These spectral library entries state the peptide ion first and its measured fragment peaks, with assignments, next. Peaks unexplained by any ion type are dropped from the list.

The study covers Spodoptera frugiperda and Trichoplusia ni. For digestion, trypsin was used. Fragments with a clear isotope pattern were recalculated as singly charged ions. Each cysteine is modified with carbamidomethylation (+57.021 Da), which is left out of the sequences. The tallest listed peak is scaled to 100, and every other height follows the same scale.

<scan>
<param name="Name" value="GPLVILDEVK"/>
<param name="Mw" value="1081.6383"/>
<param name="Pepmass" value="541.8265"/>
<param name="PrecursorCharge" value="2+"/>
<mz>127.087 129.102 147.113 155.082 183.150 185.165 199.181 211.143 213.160 227.176 229.119 229.154 240.171 245.077 246.182 268.166 310.213 339.239 342.202 344.146 357.212 358.162 367.234 375.223 452.326 457.230 471.246 480.316 490.253 603.336 716.420 815.489 928.574 1025.630</mz>
<y>26 3 9 55 2 5 13 2 6 3 3 6 14 2 13 46 2 23 2 5 5 8 12 5 2 7 8 5 15 35 100 76 37 5</y>
<label>"a(2)+" "y(1)-H2O+" "y(1)+" "b(2)+" "internal PL-CO" "internal LV-CO" "internal IL-CO" "internal PL" "internal LV" "internal IL" "internal LD" "y(2)-NH3+" "a(3)+" "internal DE" "y(2)+" "b(3)+" "internal PLV" "a(4)+" "internal ILD" "internal DEV" "y(3)-H2O+" "internal LDE" "b(4)+" "y(3)+" "a(5)+" "internal LDEV" "internal ILDE" "b(5)+" "y(4)+" "y(5)+" "y(6)+" "y(7)+" "y(8)+" "y(9)+"</label>
</scan>
ID confidence: 0.99

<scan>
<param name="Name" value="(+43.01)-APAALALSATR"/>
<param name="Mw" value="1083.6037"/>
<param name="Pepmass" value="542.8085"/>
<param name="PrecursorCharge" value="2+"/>
<mz>141.102 143.082 169.098 175.120 212.104 240.134 256.164 283.141 353.219 354.179 434.235 547.319 618.357 731.441 802.478 873.521 970.569</mz>
<y>8 10 41 10 11 58 8 23 12 13 27 64 100 94 75 76 63</y>
<label>"internal PA-CO" "internal AA" "internal PA" "y(1)+" "b(2)+" "internal PAA" "internal AAL" "b(3)+" "internal PAAL" "b(4)+" "y(4)+" "y(5)+" "y(6)+" "y(7)+" "y(8)+" "y(9)+" "y(10)+"</label>
</scan>
ID confidence: 0.85

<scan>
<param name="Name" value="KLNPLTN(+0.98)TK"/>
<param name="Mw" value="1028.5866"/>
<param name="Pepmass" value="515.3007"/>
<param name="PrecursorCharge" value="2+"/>
<mz>129.103 130.086 147.113 183.148 211.145 212.103 214.192 224.175 225.160 230.150 242.186 248.161 325.188 337.688 338.219 339.201 356.229 363.185 426.236 427.219 464.237 506.293 506.789 528.271 566.367 577.317 656.359 667.417 674.372 764.426 770.404 771.393 782.444 788.416 865.481 883.493 901.501</mz>
<y>77 8 23 2 5 3 2 8 3 8 11 100 5 3 11 15 26 17 3 37 17 9 13 4 4 4 4 4 72 8 5 3 69 61 3 4 36</y>
<label>"y(1)-H2O+" "y(1)-NH3+" "y(1)+" "internal PL-CO" "internal PL" "internal NP" "a(2)+" "b(2)-H2O+" "b(2)-NH3+" "y(2)-H2O+" "b(2)+" "y(2)+" "internal LNP" "y(6)++" "b(3)-H2O+" "b(3)-NH3+" "b(3)+" "y(3)+" "internal NPLT" "internal PLTN(+0.98)" "y(4)+" "p-H2O++" "p-NH3++" "internal PLTN(+0.98)T" "b(5)+" "y(5)+" "y(6)-H2O+" "b(6)+" "y(6)+" "b(7)-H2O+" "y(7)-H2O+" "y(7)-NH3+" "b(7)+" "y(7)+" "b(8)-H2O+" "b(8)+" "y(8)+"</label>
</scan>
ID confidence: 0.99

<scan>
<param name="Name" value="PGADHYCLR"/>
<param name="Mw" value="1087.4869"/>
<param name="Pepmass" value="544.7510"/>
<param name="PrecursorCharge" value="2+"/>
<mz>127.087 136.075 155.082 175.119 226.119 253.093 288.203 301.130 341.146 381.151 431.212 448.234 450.207 458.707 478.206 611.298 641.267 731.327 748.356 801.302 845.371 863.385 934.421 973.431 974.422 991.442 1088.496</mz>
<y>4 1 12 9 9 3 2 2 17 3 2 14 6 3 6 38 2 3 69 2 1 29 26 7 3 91 100</y>
<label>"a(2)+" "Y immonium" "b(2)+" "y(1)+" "b(3)+" "internal DH" "y(2)+" "internal HY" "b(4)+" "internal GADH" "y(3)-NH3+" "y(3)+" "a(5)+" "y(7)-H2O++" "b(5)+" "y(4)+" "b(6)+" "y(5)-NH3+" "y(5)+" "b(7)+" "y(6)-H2O+" "y(6)+" "y(7)+" "y(8)-H2O+" "y(8)-NH3+" "y(8)+" "p+"</label>
</scan>
ID confidence: 0.99